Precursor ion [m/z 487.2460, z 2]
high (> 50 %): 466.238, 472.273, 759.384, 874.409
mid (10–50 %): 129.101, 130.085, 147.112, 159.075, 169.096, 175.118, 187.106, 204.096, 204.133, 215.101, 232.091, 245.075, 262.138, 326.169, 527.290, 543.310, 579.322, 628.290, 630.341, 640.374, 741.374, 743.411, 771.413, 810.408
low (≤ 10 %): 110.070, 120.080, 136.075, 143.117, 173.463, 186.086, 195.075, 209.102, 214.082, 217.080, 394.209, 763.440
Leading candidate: VDESAPLDK
Confidence: firm, 99%
Modifications: none
Precursor error: +1.1 ppm
Share of listed intensity explained: 62%
Interpreted peaks:
  129.101 y_1-18
  130.085 y_1-17
  147.112 y_1
  159.075 int(SA)
  169.096 int(AP)
  187.106 a_2
  215.101 b_2
  217.080 int(ES)
  245.075 int(DE)
  262.138 y_2
  326.169 int(PLD)
  472.273 y_4
  543.310 y_5
  630.341 y_6
  741.374 y_7-18
  759.384 y_7
  874.409 y_8

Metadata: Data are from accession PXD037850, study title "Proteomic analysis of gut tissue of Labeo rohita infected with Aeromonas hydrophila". The sample is from Labeo rohita. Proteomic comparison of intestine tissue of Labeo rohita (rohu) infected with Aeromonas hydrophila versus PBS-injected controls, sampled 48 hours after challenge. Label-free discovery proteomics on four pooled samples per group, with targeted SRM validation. Experimental condition: material: intestine tissue; treatment: vehicle (PBS injection); time: 48 hours post infection. Proteolysis: trypsin. Run on Orbitrap Fusion, fragmented with HCD.